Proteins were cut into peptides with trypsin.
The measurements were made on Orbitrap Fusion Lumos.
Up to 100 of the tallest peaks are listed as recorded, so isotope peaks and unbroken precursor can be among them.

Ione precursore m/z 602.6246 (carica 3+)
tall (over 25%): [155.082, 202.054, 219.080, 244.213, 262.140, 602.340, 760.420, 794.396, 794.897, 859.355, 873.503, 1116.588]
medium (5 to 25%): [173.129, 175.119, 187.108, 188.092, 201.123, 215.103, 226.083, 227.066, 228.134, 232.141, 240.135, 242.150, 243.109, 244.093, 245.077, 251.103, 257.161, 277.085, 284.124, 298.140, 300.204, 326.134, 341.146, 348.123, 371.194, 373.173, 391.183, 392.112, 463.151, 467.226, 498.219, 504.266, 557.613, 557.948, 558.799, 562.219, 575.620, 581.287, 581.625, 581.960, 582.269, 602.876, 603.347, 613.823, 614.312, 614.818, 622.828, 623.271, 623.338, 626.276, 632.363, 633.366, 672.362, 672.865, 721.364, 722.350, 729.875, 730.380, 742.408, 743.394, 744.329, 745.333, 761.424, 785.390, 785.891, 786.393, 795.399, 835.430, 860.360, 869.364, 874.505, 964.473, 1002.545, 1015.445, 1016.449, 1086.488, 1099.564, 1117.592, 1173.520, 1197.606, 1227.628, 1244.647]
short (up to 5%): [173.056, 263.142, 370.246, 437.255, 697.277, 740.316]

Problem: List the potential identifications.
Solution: AM[Oxidation]EDVQNEIQKIEDK, high

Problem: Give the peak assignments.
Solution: y2 (262.140), b2 (219.080), y13^2 (794.396), y6 (760.420), y9 (1116.588), b2-CH4SO (155.082), y7 (873.503), y13^2 M+1 (794.897), y10-NH3^2 (614.312), y5 (632.363), int(ED) (245.077), y4 (504.266), y3 (391.183), y12^2 (729.875), y6-NH3 (743.394), y3-H2O (373.173), y11^2 (672.362), y9 M+1 (1117.592), y10^2 (622.828), int(DV-CO) (187.108), y13-NH3^2 (785.891), y10-H2O^2 (613.823), y13-H2O^2 (785.390), y8 (1002.545), b8-CH4SO (869.364), int(IQ) (242.150), int(VQ) (228.134), y10-NH3^2 M+1 (614.818), y7 M+1 (874.505), y12^2 M+1 (730.380), y11^2 M+1 (672.865), b4 (463.151), int(NE-H2O) (226.083), int(ED-H2O) (227.066), int(NE) (244.093), y9^2 (558.799), y6-H2O (742.408), y6 M+1 (761.424), int(EIQ) (371.194), y5 M+1 (633.366), b6-CH4SO (626.276), b5-CH4SO (498.219), y10 (1244.647), y9-NH3 (1099.564), y10-NH3 (1227.628), b3-CH4SO (284.124), int(M[Oxidation]E) (277.085), y12-NH3^2 (721.364), b3 (348.123), int(M[Oxidation]ED) (392.112), int(QK) (257.161), y13^2 M+2 (795.399), int(DV) (215.103), b5 (562.219), y13-NH3^2 M+1 (786.393), int(QN) (243.109), y2 M+1 (263.142), b7-CH4SO (740.316), y7^2 (437.255), int(IQK) (370.246)
Likely interfering peptide: GDVSIC[Carbamidomethyl]SAGVDYNYRE, 3+, precursor 602.27. Ions: b2 (173.056), y3 (467.226), y5 (744.329), y6 (859.355), y8 (1015.445), y9 (1086.488), y10 (1173.520)